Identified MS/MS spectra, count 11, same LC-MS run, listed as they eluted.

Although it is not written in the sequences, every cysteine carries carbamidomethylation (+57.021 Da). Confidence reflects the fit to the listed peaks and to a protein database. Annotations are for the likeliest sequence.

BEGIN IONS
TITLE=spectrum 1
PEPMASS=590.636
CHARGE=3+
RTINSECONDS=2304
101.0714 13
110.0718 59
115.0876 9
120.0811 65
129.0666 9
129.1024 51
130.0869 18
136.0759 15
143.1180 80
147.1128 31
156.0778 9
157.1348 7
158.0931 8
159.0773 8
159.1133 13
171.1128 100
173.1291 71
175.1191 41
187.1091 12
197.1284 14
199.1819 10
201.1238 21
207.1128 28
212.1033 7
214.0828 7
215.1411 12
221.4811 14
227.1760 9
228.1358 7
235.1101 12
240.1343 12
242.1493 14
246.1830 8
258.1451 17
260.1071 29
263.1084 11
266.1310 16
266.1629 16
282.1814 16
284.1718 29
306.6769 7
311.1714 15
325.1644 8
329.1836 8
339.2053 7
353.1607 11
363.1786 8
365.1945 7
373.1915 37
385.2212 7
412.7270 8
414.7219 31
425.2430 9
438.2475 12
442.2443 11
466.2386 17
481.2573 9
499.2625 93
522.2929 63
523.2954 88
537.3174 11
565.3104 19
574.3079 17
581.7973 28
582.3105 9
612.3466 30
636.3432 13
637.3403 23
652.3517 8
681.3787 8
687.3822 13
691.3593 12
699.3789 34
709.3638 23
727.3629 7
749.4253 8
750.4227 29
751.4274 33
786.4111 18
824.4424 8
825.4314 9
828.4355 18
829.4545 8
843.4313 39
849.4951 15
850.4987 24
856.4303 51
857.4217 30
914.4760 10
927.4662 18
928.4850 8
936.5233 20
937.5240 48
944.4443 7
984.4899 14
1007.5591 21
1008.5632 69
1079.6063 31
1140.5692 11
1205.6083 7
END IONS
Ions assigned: 110.07 = H immonium; 120.08 = F immonium; 129.10 = y1-H2O+; 130.09 = y1-NH3+; 147.11 = y1+; 173.13 = a2+; 201.12 = b2+; 228.14 = int(IGG); 240.13 = b3-H2O+; 242.15 = int(LGA); 258.15 = b3+; 266.16 = y2-H2O+; 284.17 = y2+; 306.68 = y6++; 311.17 = b4-H2O+; 329.18 = b4+; 365.19 = int(GAHV); 385.22 = y3+; 438.25 = a5+; 442.24 = y4+; 466.24 = b5+; 481.26 = y5-H2O+; 499.26 = y5+; 537.32 = a6+; 565.31 = b6+; 612.35 = y6+; 691.36 = b8-H2O+; 699.38 = y7+; 709.36 = b8+; 786.41 = y8+; 828.44 = a9+; 843.43 = y9+; 856.43 = b9+; 914.48 = y10+; 927.47 = b10+; 984.49 = b11+
Putative peptide: SLGAHVSGFAGSSIGGTHK [99%]

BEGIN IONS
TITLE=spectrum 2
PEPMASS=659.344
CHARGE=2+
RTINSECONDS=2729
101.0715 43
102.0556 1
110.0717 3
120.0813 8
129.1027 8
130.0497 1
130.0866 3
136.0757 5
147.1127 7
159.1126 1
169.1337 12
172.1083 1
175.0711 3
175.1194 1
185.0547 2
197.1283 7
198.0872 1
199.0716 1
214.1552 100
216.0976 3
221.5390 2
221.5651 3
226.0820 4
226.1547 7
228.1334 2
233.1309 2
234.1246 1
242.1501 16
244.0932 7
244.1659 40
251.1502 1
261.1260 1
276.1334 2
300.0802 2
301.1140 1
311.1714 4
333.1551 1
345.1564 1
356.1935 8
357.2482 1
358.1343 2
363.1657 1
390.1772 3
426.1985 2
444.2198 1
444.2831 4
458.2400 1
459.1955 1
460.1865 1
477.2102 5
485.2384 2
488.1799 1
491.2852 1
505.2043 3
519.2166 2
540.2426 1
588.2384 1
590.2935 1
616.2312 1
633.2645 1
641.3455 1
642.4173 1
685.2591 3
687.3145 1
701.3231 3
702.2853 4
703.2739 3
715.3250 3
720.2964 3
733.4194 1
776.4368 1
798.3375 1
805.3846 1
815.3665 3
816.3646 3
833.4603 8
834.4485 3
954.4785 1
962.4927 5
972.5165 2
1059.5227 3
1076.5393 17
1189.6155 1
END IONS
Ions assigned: 101.07 = a1+; 102.06 = E immonium; 129.10 = y1-H2O+; 130.09 = y1-NH3+; 147.11 = y1+; 214.16 = a2+; 216.10 = int(NE-CO); 226.08 = int(NE-H2O); 228.13 = int(LN); 242.15 = b2+; 244.09 = int(NE); 356.19 = b3+; 358.13 = int(NEN); 485.24 = b4+; 833.46 = y7+; 962.49 = y8+; 1059.52 = y9-NH3+; 1076.54 = y9+; 1189.62 = y10+
Putative peptide: QLNENELSRSK [95%]

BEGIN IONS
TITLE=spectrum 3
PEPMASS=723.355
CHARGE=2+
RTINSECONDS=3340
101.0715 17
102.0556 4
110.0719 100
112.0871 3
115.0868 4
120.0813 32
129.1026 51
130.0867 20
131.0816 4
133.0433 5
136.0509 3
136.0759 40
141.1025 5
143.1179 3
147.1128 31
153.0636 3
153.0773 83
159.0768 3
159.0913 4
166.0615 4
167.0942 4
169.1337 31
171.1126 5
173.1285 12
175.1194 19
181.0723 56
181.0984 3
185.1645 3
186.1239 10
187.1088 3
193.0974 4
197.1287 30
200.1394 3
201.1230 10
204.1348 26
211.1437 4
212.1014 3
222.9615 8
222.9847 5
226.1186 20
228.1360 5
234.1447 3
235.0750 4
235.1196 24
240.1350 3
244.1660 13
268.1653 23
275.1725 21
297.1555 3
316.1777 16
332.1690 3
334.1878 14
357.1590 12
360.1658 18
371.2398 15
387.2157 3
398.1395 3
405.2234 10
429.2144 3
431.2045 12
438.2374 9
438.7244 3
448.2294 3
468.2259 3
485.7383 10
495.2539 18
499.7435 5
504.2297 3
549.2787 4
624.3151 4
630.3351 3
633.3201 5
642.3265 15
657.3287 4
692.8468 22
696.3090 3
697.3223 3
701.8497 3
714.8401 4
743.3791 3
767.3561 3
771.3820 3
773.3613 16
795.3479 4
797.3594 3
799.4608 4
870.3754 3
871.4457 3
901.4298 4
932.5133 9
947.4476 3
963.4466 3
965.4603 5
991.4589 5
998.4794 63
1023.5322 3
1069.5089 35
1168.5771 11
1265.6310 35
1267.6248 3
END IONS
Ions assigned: 101.07 = Q immonium; 110.07 = H immonium; 120.08 = F immonium; 129.10 = y1-H2O+; 130.09 = y1-NH3+; 136.08 = Y immonium; 143.12 = int(VA-CO); 147.11 = y1+; 153.08 = a1+; 169.13 = int(PV-CO); 171.11 = int(VA); 181.07 = b1+; 186.12 = y2-H2O+; 187.11 = y2-NH3+; 197.13 = int(PV); 204.13 = y2+; 226.12 = int(PQ); 268.17 = int(PVA); 275.17 = y3+; 297.16 = int(APQ); 357.16 = int(PQM); 438.24 = y4+; 448.23 = b4+; 495.25 = y5+; 499.74 = y9++; 504.23 = int(PQMF); 624.32 = int(PVAPQM); 633.32 = y12++; 642.33 = y6+; 714.84 = p-NH3++; 773.36 = y7+; 901.43 = y8+; 991.46 = b9-NH3+; 998.48 = y9+; 1069.51 = y10+; 1168.58 = y11+; 1265.63 = y12+
Putative peptide: [Carbamyl]-HPVAPQMFGYAGK [99%]

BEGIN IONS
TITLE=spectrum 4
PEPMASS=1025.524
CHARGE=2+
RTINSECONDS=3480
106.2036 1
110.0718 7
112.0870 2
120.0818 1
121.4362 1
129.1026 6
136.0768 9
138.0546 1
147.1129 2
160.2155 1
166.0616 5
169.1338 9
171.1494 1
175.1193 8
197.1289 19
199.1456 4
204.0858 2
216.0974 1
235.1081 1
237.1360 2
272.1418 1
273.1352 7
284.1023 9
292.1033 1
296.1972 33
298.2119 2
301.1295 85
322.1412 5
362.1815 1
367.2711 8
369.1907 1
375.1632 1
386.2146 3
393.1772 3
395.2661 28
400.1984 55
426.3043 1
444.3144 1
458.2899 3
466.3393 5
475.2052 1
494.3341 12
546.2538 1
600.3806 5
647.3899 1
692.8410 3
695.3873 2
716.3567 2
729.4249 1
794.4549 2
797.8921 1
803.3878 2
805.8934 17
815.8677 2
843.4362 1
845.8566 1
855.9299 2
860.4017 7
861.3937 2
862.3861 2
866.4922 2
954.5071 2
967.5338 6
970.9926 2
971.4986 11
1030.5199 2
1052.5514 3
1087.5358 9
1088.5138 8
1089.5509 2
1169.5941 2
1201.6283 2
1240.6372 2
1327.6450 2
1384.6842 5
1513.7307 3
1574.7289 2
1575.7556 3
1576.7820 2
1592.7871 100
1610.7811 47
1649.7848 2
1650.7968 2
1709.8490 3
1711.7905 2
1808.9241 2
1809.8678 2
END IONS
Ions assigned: 110.07 = H immonium; 112.09 = R-NH3 immonium; 175.12 = y1+; 216.10 = int(GSA); 296.20 = int(VVP); 298.21 = int(VVV); 395.27 = int(VVVP); 600.38 = y5+; 692.84 = y13++; 729.42 = y6+; 805.89 = y15++; 866.49 = y7+; 954.51 = y18++; 967.53 = y8+; 1169.59 = y10+; 1240.64 = y11+; 1327.65 = y12+; 1384.68 = y13+; 1513.73 = y14+; 1592.79 = y15-H2O+; 1610.78 = y15+; 1649.78 = b16+; 1650.80 = b16+ iso1; 1709.85 = y16+; 1808.92 = y17+
Putative peptide: [Carbamyl]-VVVVPEGSASDTHEQAILR [90%]

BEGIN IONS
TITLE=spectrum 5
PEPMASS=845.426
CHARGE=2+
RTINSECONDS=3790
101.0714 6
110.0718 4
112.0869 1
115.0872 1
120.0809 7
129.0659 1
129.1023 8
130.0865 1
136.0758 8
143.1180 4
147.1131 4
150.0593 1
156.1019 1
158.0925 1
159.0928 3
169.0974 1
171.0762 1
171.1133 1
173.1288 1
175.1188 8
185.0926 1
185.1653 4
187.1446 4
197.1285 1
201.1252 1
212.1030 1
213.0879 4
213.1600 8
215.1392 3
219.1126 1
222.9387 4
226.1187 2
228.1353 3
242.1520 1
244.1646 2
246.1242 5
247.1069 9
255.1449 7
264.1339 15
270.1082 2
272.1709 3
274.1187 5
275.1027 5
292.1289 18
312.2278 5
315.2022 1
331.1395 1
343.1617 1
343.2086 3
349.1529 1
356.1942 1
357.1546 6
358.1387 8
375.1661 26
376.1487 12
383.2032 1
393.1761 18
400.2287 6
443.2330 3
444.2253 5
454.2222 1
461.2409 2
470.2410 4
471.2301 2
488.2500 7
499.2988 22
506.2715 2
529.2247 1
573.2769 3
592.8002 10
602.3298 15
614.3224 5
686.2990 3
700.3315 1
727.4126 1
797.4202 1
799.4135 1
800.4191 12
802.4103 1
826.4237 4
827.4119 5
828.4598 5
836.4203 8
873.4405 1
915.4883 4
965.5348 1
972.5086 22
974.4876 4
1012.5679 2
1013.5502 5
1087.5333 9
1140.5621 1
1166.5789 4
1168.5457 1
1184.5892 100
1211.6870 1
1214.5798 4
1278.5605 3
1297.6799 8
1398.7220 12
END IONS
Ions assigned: 101.07 = a1+; 112.09 = R-NH3 immonium; 136.08 = Y immonium; 158.09 = y1-NH3+; 169.10 = int(PA); 175.12 = y1+; 185.09 = int(PD-CO); 187.14 = int(TL-CO); 197.13 = int(TL-H2O); 213.09 = int(PD); 215.14 = int(TL); 226.12 = int(GPA); 264.13 = a2+; 270.11 = int(PDG); 274.12 = b2-H2O+; 275.10 = b2-NH3+; 292.13 = b2+; 343.21 = y3+; 375.17 = b3-H2O+; 376.15 = b3-NH3+; 383.20 = y4-NH3+; 393.18 = b3+; 400.23 = y4+; 488.25 = b4-H2O+; 499.30 = y5+; 592.80 = y12++; 614.32 = y6+; 700.33 = b6-H2O+; 727.41 = y7+; 828.46 = y8+; 836.42 = p-H2O++; 915.49 = y9+; 972.51 = y10+; 1087.53 = y11+; 1166.58 = y12-H2O+; 1184.59 = y12+; 1297.68 = y13+; 1398.72 = y14+
Putative peptide: QYTLPDGSTLDVGPAR [98%]

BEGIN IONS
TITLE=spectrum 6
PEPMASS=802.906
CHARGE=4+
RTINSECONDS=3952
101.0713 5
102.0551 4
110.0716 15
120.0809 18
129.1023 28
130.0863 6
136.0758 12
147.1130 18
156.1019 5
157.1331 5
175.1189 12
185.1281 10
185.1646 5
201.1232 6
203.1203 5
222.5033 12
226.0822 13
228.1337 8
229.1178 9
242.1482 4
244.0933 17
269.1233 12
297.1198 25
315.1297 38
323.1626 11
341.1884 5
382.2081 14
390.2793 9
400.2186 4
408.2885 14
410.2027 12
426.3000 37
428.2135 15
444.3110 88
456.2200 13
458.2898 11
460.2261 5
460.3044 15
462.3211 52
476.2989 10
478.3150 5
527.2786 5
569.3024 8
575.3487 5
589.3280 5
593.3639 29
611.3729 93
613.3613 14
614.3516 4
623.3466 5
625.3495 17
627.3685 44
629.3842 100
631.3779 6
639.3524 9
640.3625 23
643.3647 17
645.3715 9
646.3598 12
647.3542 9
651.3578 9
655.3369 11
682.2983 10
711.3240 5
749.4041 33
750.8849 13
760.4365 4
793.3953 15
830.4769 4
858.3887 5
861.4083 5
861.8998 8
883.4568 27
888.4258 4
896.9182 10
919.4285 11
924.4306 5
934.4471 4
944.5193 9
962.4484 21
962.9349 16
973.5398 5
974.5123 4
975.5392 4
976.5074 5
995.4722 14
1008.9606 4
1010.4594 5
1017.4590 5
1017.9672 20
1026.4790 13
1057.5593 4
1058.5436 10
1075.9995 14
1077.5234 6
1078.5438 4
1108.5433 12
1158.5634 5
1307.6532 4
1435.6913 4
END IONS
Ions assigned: 101.07 = Q immonium; 102.06 = E immonium; 110.07 = H immonium; 120.08 = F immonium; 129.10 = y1-H2O+; 130.09 = y1-NH3+; 147.11 = y1+; 341.19 = y3+; 456.22 = y4+; 569.30 = y5+; 643.36 = b11++; 760.44 = b6+; 793.40 = y7+; 861.41 = y16++; 888.43 = y17-NH3++; 896.92 = y17++; 924.43 = y8+; 962.45 = y18++; 995.47 = y9+; 1017.46 = y19-H2O++; 1017.97 = y19-NH3++; 1026.48 = y19++; 1076.00 = y20++; 1108.54 = y10+; 1307.65 = y12+; 1435.69 = y13+
Putative peptide: LFNKKENALVQMADGNQAQLAMSHLN[Deamidated]GHK [99%]

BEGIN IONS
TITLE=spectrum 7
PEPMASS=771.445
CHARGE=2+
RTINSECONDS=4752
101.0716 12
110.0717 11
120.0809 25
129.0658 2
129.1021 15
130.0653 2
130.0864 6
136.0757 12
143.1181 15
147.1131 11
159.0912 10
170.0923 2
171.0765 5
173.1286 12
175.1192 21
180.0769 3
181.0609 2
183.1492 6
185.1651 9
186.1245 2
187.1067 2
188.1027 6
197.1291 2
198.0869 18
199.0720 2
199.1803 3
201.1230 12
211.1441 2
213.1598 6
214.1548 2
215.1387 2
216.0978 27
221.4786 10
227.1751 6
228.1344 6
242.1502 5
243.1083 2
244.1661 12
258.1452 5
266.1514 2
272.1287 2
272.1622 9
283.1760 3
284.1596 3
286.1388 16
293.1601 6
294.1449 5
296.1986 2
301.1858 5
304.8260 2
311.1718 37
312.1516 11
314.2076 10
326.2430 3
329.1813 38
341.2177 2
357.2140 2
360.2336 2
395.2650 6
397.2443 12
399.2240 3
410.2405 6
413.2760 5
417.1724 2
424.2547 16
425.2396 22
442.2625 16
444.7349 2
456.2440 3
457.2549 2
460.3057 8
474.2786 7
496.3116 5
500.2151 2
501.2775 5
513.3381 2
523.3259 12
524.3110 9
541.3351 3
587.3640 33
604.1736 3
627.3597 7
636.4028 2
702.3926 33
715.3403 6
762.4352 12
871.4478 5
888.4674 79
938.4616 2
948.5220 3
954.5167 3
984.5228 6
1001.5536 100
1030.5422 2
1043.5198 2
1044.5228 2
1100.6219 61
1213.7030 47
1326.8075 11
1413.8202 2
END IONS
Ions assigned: 101.07 = a1+; 159.09 = W immonium; 173.13 = int(SI-CO); 185.17 = int(LV-CO); 188.10 = a2+; 198.09 = b2-H2O+; 199.07 = b2-NH3+; 199.18 = int(IL-CO); 201.12 = int(SI); 213.16 = int(LV); 216.10 = b2+; 227.18 = int(IL); 228.13 = int(IN); 296.20 = int(SIL-H2O); 301.19 = a3+; 311.17 = b3-H2O+; 312.15 = b3-NH3+; 314.21 = int(SIL); 326.24 = int(ILV); 329.18 = b3+; 360.23 = y3+; 413.28 = int(SILV); 424.25 = b4-H2O+; 425.24 = b4-NH3+; 442.26 = b4+; 444.73 = y7++; 457.25 = y4-NH3+; 474.28 = y4+; 501.28 = y8++; 513.34 = a5+; 523.33 = b5-H2O+; 524.31 = b5-NH3+; 541.34 = b5+; 587.36 = y5+; 636.40 = b6-H2O+; 702.39 = y6+; 762.44 = p-H2O++; 871.45 = y7-NH3+; 888.47 = y7+; 984.52 = y8-NH3+; 1001.55 = y8+; 1100.62 = y9+; 1213.70 = y10+; 1413.82 = y12+
Putative peptide: QSILVLWDINKRG [99%]

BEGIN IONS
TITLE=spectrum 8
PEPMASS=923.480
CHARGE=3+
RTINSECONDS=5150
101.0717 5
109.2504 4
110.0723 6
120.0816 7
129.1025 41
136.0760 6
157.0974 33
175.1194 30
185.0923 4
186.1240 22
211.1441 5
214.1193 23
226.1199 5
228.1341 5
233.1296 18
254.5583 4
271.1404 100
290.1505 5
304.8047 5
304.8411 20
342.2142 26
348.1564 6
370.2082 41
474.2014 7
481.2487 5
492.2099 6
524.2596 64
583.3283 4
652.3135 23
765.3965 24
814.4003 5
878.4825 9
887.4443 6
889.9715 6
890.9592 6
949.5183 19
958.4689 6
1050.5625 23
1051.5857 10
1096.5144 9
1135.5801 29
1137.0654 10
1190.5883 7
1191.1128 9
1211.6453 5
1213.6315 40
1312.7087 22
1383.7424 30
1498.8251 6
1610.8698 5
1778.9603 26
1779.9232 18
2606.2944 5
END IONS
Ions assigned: 101.07 = Q immonium; 110.07 = H immonium; 129.10 = a2+; 136.08 = Y immonium; 157.10 = b2+; 175.12 = y1+; 185.09 = int(SP); 186.12 = int(VN-CO); 214.12 = int(VN); 226.12 = int(QP); 228.13 = int(VQ); 271.14 = b3+; 290.15 = y2+; 342.21 = a4+; 348.16 = int(PYS); 370.21 = b4+; 481.25 = b5-NH3+; 492.21 = int(PYSGS); 524.26 = y4+; 652.31 = y5+; 765.40 = y6+; 878.48 = y7+; 889.97 = y16++; 949.52 = y8+; 1050.56 = y9+; 1135.58 = y21++; 1190.59 = y22-H2O++; 1191.11 = y22-NH3++; 1213.63 = y10+; 1312.71 = y11+; 1383.74 = y12+; 1610.87 = y14+; 1778.96 = y16+
Putative peptide: GVNVQPYSGSPANLAVYTALLQPHDR via the M+1 peak [90%]

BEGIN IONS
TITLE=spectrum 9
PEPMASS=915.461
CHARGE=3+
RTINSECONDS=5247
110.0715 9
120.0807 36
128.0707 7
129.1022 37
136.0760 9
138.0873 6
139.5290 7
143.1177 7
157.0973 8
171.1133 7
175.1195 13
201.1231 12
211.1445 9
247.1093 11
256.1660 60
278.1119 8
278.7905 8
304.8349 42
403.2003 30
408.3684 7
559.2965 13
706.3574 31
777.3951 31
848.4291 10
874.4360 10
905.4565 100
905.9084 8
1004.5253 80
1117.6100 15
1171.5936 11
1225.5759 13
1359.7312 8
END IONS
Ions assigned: 120.08 = F immonium; 129.10 = a2+; 157.10 = b2+; 175.12 = y1+; 247.11 = int(VM[Oxidation]); 256.17 = b3+; 403.20 = b4+; 559.30 = y6+; 706.36 = y7+; 777.40 = y8+; 848.43 = y9+; 905.46 = y10+; 1004.53 = y11+; 1117.61 = y12+; 1171.59 = y23++; 1359.73 = y14+
Putative peptide: GVVM[Oxidation]PDANKENTLNQLVGAAFGAAGQR [90%]

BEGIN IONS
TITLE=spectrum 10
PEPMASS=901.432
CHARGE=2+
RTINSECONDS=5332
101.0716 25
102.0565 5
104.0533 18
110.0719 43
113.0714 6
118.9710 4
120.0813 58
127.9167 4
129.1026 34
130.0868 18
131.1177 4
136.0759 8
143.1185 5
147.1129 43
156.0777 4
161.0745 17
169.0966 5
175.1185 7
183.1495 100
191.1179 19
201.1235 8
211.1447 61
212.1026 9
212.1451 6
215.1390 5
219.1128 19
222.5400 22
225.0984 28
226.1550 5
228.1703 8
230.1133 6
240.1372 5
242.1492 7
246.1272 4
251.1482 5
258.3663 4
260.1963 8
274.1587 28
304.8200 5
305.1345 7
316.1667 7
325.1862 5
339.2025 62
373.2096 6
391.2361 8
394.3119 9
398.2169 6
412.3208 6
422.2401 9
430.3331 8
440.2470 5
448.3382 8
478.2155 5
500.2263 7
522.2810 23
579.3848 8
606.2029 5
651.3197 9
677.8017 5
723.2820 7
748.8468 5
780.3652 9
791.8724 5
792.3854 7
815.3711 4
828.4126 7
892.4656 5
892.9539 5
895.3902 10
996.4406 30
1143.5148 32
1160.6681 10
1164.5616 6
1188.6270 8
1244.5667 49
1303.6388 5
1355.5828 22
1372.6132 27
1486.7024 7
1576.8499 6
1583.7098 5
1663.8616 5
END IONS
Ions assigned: 101.07 = Q immonium; 102.06 = E immonium; 104.05 = M immonium; 120.08 = F immonium; 129.10 = y1-H2O+; 130.09 = y1-NH3+; 147.11 = y1+; 191.12 = a2+; 219.11 = b2+; 260.20 = y2+; 316.17 = b3+; 339.20 = int(PLQ); 391.24 = y3+; 440.25 = int(PLQT); 522.28 = y4+; 651.32 = y5+; 677.80 = y11-H2O++; 780.37 = y6+; 791.87 = y13++; 895.39 = y7+; 996.44 = y8+; 1143.51 = y9+; 1244.57 = y10+; 1355.58 = y11-NH3+; 1372.61 = y11+
Putative peptide: FAPLQTFTDEEMMIK via the M+1 peak [90%]

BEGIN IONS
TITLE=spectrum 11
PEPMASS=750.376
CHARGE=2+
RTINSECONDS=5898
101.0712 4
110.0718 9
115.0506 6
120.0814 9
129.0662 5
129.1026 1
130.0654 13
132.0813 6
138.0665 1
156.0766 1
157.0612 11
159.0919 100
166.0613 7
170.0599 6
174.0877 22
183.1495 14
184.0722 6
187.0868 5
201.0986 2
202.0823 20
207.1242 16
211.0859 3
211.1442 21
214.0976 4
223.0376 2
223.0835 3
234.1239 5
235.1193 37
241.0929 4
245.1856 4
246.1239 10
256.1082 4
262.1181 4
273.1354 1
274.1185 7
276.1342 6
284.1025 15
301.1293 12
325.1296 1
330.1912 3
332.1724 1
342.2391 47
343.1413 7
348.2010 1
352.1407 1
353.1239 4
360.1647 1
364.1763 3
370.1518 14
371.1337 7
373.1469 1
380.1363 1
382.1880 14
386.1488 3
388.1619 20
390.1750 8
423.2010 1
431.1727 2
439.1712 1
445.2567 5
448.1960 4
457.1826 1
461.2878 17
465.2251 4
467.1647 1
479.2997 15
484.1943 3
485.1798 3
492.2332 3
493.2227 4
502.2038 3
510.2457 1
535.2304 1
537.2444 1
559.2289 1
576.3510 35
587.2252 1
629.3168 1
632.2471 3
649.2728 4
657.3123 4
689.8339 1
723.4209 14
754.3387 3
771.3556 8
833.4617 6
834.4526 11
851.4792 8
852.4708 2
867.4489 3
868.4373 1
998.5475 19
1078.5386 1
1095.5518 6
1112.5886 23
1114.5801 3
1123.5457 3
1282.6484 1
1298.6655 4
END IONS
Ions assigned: 101.07 = Q immonium; 110.07 = H immonium; 120.08 = F immonium; 159.09 = W immonium; 174.09 = a2+; 183.15 = int(PL-CO); 184.07 = b2-H2O+; 202.08 = b2+; 207.12 = int(PH-CO); 211.14 = int(PL); 234.12 = int(NF-CO); 235.12 = int(PH); 245.19 = y2+; 246.12 = int(SW-CO); 256.11 = int(SW-H2O); 262.12 = int(NF); 273.14 = int(WN-CO); 274.12 = int(SW); 276.13 = int(FQ); 301.13 = int(WN); 332.17 = int(PHP); 342.24 = y3+; 348.20 = int(HPL); 360.16 = a3+; 370.15 = b3-H2O+; 371.13 = b3-NH3+; 382.19 = int(FPH); 388.16 = b3+; 390.18 = int(NFQ); 423.20 = int(FQF); 445.26 = int(PHPL); 448.20 = int(WNF); 461.29 = y4-H2O+; 479.30 = y4+; 484.19 = b4-H2O+; 485.18 = b4-NH3+; 502.20 = b4+; 510.25 = int(QFPH); 535.23 = int(SWNF); 537.24 = int(NFQF); 576.35 = y5+; 632.25 = b5-NH3+; 649.27 = b5+; 723.42 = y6+; 834.45 = y7-NH3+; 851.48 = y7+; 998.55 = y8+; 1112.59 = y9+; 1298.67 = y10+
Putative peptide: NSWNFQFPHPLL [99%]

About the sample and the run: Sample from Homo sapiens. Sample details: material: liver tissue; method: LC-MS/MS, Q Exactive HF. The fragments were produced by HCD.